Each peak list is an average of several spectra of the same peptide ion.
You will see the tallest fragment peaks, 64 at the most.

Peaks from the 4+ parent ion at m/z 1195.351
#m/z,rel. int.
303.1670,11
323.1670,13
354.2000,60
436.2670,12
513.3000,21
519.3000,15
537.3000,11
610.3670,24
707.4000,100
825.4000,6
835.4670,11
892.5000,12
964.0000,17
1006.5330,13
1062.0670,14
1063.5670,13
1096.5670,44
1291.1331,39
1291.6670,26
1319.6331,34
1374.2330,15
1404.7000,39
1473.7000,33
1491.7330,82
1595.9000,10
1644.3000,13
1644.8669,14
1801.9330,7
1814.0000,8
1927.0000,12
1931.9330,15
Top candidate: Q[Gln->pyro-Glu]LSLQDNLQHMLSPPQITIGPQRPAPSGPGGGSGGGSGGGGGGQPPPLQR (0.90)
Modified residues: cyclisation to pyroglutamate on Q1; Calculated mass: 4777.3743 Da; Organism: Rattus norvegicus; Stretches of unproven order: Q1-L12, P14-I17, T18-I19, P21-A25, P26-G39, P47-L48, Q49-R50
Matched peaks:
y2	303.1670
y4	513.3000
y5	610.3670
y6	707.4000
y6^2	354.2000
y7	835.4670
y8	892.5000
y10	1006.5330
y11	1063.5670
y30^2	1291.1331
y31^2	1319.6331
y37^2	1644.3000
y37^3	1096.5670
b12	1404.7000
b13	1491.7330
b17	1927.0000
b17^2	964.0000
b25^2	1374.2330
b13-H2O	1473.7000
b19-H2O^2	1062.0670
int. PPQ	323.1670
int. PPQIT	537.3000

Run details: Taxon: Rattus norvegicus. The peptide ions were fragmented by CID.